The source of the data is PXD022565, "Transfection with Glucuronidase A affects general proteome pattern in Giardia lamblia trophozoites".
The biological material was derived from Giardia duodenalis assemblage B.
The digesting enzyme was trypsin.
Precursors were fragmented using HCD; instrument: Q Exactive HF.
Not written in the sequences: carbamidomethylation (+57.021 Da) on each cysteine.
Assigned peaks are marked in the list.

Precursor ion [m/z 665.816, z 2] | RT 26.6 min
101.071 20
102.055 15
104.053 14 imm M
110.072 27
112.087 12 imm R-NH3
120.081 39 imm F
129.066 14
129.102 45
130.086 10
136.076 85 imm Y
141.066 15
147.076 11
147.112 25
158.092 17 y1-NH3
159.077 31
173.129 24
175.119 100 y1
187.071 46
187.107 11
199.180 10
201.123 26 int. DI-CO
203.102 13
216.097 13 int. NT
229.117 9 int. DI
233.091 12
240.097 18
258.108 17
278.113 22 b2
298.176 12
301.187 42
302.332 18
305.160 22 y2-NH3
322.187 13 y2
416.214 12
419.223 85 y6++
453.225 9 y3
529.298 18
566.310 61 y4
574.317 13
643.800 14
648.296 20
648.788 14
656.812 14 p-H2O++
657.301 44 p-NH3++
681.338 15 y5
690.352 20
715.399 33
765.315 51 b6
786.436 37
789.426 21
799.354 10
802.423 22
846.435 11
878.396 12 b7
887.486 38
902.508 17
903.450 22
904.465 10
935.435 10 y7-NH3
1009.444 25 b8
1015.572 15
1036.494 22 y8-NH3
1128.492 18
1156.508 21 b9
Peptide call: YNTDRDIMFR (0.99)
PTMs: none
Cleavages seen: 7 of 9
Protein: Xaa-Pro dipeptidase (QR46_0321, A0A132NZV2)
Location: 30-39
Observed mass: 1329.617 Da